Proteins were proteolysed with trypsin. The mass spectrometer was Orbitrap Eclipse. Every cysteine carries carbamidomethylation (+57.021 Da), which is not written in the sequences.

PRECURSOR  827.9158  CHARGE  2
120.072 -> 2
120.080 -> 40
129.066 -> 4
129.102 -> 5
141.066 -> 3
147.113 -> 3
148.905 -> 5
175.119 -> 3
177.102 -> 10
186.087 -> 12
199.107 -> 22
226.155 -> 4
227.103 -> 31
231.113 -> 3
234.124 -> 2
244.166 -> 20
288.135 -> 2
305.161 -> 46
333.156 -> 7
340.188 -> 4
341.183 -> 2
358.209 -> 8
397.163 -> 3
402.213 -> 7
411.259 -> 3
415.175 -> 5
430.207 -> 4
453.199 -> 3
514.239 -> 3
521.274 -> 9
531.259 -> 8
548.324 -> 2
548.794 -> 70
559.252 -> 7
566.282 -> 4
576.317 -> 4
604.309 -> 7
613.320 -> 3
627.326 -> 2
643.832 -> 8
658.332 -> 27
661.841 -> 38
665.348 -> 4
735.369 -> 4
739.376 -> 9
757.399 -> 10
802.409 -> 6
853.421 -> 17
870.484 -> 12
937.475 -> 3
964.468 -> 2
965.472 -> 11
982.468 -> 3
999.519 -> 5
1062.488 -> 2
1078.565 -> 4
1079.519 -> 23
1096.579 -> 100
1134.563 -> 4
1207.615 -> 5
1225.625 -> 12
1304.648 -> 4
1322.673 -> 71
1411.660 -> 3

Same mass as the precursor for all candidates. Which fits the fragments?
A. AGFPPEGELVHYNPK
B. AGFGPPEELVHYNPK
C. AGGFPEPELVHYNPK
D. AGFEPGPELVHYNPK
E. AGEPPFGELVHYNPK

C, namely AGGFPEPELVHYNPK. In terms of matched b and y ions, the counts are 11 for A, 17 for B, 22 for C, 14 for D and 11 for E.

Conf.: near certain, 99%
Peak annotations:
| m/z | ion |
|---|---|
| 147.113 | y1 |
| 244.166 | y2 |
| 358.209 | y3 |
| 521.274 | y4 |
| 658.332 | y5 |
| 757.399 | y6 |
| 870.484 | y7 |
| 999.519 | y8 |
| 1096.579 | y9 |
| 548.794 | y9^2+ |
| 1225.625 | y10 |
| 613.320 | y10^2+ |
| 1322.673 | y11 |
| 661.841 | y11^2+ |
| 735.369 | y12^2+ |
| 129.066 | b2 |
| 186.087 | b3 |
| 333.156 | b4 |
| 430.207 | b5 |
| 559.252 | b6 |
| 1134.563 | b11 |
| 1411.660 | b13 |
| 129.102 | y1-18 |
| 226.155 | y2-18 |
| 341.183 | y3-17 |
| 1078.565 | y9-18 |
| 1207.615 | y10-18 |
| 604.309 | y10-18^2+ |
| 305.161 | a4 |
| 402.213 | a5 |
| 531.259 | a6 |
| 199.107 | PE-28 internal |
| 227.103 | PE internal |
| 340.188 | PEL internal |
| 415.175 | HYN internal |
| 453.199 | PEPE internal |
| 514.239 | VHYN internal |
| 566.282 | PEPEL internal |
| 576.317 | PELVH internal |
| 665.348 | PEPELV internal |
| 739.376 | PELVHY internal |
| 120.080 | Imm-F |